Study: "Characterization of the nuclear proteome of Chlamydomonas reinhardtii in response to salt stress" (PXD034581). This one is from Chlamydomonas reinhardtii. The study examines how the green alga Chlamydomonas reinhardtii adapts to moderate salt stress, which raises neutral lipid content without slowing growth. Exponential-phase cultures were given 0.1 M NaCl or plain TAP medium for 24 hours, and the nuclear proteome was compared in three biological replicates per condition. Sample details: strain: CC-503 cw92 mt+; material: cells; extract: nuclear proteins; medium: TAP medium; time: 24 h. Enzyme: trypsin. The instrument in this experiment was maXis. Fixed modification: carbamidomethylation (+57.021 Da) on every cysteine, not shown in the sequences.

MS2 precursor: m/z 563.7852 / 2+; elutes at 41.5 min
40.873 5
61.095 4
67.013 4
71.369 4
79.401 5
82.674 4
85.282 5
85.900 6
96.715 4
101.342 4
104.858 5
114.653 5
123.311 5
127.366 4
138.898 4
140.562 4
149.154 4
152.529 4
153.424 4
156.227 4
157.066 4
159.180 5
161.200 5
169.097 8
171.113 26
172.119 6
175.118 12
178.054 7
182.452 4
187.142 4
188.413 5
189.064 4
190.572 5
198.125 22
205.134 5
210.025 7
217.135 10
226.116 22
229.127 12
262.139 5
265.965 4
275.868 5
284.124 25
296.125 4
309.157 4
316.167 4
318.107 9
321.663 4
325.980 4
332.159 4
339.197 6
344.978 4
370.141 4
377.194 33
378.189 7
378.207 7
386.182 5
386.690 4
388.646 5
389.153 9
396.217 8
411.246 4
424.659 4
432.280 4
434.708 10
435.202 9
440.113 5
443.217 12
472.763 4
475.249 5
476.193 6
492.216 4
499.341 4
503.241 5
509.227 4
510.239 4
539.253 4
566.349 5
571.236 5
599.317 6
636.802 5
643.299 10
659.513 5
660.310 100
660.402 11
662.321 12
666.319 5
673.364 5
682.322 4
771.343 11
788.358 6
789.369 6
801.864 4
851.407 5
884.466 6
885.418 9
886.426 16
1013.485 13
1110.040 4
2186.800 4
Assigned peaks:
m/z 175.118: y1
m/z 377.194: y3
m/z 492.216: y4
m/z 660.310: y6
m/z 788.358: y7
m/z 885.418: y8
m/z 443.217: y8(2+)
m/z 1013.485: y10
m/z 171.113: b2
m/z 339.197: b4
m/z 229.127: y2-17
m/z 643.299: y6-17
m/z 771.343: y7-17
m/z 386.182: y7-17(2+)
m/z 434.708: y8-17(2+)
m/z 226.116: int(GAP)
m/z 284.124: int(PAD)
m/z 172.119: b2 isotope
m/z 789.369: y7 isotope
Leading candidate: IGAPQPADMAR
Estimated probability: 0.99
Mods: none
Molecular formula: C47H79N15O15S
Precursor mass error: -3.8 ppm
Intensity explained: 42%
Bond coverage: 8 of 10
Neutral mass: 1125.556 Da
Residues the ladder does not order: P6-A7, M9-A10